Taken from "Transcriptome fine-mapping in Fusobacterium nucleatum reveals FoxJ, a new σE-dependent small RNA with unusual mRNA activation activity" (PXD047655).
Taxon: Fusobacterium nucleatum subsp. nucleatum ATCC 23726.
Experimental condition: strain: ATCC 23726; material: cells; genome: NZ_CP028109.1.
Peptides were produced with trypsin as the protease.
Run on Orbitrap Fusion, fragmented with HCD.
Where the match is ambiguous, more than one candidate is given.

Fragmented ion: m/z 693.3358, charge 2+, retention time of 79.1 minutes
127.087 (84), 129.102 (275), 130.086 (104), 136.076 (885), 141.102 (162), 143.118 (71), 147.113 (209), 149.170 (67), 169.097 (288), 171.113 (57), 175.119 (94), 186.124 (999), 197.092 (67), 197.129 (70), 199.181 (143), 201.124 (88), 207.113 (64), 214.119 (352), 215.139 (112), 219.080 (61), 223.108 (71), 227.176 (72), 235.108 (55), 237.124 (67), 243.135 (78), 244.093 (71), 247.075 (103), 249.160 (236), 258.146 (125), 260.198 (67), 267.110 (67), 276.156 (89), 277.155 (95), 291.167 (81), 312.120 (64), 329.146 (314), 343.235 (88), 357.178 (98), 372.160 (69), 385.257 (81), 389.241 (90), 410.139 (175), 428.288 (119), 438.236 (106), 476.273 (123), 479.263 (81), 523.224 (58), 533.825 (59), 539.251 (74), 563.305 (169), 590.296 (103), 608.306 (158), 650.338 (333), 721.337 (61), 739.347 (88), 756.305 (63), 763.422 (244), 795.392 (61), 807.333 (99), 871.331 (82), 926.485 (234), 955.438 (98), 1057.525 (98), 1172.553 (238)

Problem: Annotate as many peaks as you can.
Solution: 129.102 y1-H2O | 130.086 y1-NH3 | 136.076 Imm-Y | 147.113 y1 | 186.124 a2 | 197.092 b2-NH3 | 201.124 int. LS | 214.119 b2 | 219.080 int. DM-CO | 247.075 int. DM | 249.160 int. YL-CO | 258.146 y2-H2O | 276.156 y2 | 277.155 int. YL | 312.120 b3-NH3 | 329.146 b3 | 389.241 y3 | 410.139 int. DMY | 476.273 y4 | 523.224 int. DMYL | 563.305 y5 | 650.338 y6 | 763.422 y7 | 926.485 y8 | 1057.525 y9 | 1172.553 y10

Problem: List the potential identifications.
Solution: NVDMYLSSSLEK - very strong
Further peaks fit a co-eluting peptide: EIVHEMFSYADGC[Carbamidomethyl]TM[Oxidation]SGK, 3+, precursor 693.29. Ions: 243.135 b2 | 291.167 y3 | 479.263 b4 | 539.251 y5 | 608.306 b5 | 739.347 b6 | 756.305 y7 | 871.331 y8